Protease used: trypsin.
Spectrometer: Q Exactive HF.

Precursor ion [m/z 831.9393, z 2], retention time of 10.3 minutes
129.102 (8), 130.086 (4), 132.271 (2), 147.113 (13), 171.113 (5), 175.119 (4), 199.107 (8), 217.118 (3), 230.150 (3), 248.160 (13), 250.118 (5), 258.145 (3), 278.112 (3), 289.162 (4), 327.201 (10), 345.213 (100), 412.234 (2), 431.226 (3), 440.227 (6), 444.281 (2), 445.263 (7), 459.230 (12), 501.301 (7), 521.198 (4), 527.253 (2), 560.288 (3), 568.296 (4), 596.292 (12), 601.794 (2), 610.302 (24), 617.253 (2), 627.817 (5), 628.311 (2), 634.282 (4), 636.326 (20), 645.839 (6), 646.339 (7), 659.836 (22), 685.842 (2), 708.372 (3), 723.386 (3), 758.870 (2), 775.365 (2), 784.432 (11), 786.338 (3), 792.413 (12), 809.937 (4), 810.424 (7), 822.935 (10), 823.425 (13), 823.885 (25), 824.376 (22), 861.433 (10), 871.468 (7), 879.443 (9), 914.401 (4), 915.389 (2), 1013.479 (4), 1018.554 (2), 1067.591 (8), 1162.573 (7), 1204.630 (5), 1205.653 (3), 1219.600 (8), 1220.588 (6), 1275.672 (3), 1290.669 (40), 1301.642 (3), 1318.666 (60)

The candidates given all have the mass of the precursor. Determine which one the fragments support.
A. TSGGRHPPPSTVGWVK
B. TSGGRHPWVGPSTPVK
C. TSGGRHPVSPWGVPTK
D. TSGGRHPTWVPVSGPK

C, sequence TSGGRHPVSPWGVPTK.

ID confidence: confident, 99%
Ion assignments: {"y1-H2O": 129.102, "y1-NH3": 130.086, "y1": 147.113, "internal PT-CO": 171.113, "internal PT": 199.107, "y2-H2O": 230.150, "y2": 248.160, "y3-H2O": 327.201, "y3": 345.213, "b9-H2O++": 431.226, "b9++": 440.227, "y4": 444.281, "b5": 459.230, "y5": 501.301, "a6": 568.296, "b6": 596.292, "b12-NH3++": 601.794, "b12++": 610.302, "b13++": 659.836, "y7": 784.432, "b8": 792.413, "precursor-H2O++": 822.935, "precursor-NH3++": 823.425, "b9-H2O": 861.433, "y8": 871.468, "b9": 879.443, "y10": 1067.591, "b11": 1162.573, "b12": 1219.600, "a13": 1290.669, "b13-NH3": 1301.642, "b13": 1318.666}